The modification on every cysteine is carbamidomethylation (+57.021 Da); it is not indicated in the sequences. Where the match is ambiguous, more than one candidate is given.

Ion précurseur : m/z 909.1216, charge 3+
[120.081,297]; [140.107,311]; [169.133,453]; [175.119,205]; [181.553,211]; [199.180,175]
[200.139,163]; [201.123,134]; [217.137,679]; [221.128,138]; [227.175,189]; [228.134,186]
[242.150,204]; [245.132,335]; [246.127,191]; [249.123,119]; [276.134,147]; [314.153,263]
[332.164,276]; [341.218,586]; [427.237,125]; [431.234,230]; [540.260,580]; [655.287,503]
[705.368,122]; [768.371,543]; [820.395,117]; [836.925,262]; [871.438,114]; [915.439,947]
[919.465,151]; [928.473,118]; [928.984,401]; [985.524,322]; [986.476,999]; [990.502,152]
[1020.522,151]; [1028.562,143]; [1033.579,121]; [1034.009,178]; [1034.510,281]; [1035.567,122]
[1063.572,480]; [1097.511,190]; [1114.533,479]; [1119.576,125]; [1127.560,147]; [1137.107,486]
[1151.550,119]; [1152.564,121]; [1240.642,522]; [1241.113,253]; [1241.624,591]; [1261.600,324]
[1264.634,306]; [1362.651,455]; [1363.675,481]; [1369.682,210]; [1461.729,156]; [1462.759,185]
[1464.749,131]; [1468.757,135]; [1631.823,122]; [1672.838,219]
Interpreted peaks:
y1 175.119
y4 540.260
y5 655.287
y6 768.371
y7 915.439
y8 986.476
y9 1114.533
y10 1261.600
y11 1362.651
y12 1461.729
y14 1631.823
y18++ 1034.009
y22++ 1241.113
b2 245.132
b3 332.164
b11 1151.550
b12 1264.634
b14 1464.749
y9-NH3 1097.511
b3-H2O 314.153
b4-H2O 427.237
a2 217.137
int SL 201.123
int TF-CO 221.128
int TF 249.123
int FQ 276.134
int MSLV 431.234
imm. F 120.081
y18++ M+1 1034.510
y22++ M+1 1241.624
Peptide: IMSLVDPNHSGLVTFQAFIDFMSR
Probability correct: 0.99
Also possible: none in contention
PTMs: none | Theoretical neutral mass: 2724.3404 Da | Protein match: Alpha-actinin-4 (ACTN4, O43707) | Protein's organism: Homo sapiens | Residues the ladder does not order: I1-M2, L4-D6, P7-S10, F21-S23

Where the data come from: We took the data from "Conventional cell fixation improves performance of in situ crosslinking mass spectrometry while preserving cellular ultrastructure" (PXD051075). Species listed for the study: Escherichia coli and Homo sapiens. Recorded for this sample: strain: A549; material: cells; treatment: 4% formaldehyde fixation; dose: 1 mM labeling reagent; time: 30 min labeling; medium: Ham's F-12K with 10% FBS. The proteins had been digested by trypsin. The measurements used Orbitrap Eclipse as the mass spectrometer and HCD for fragmentation.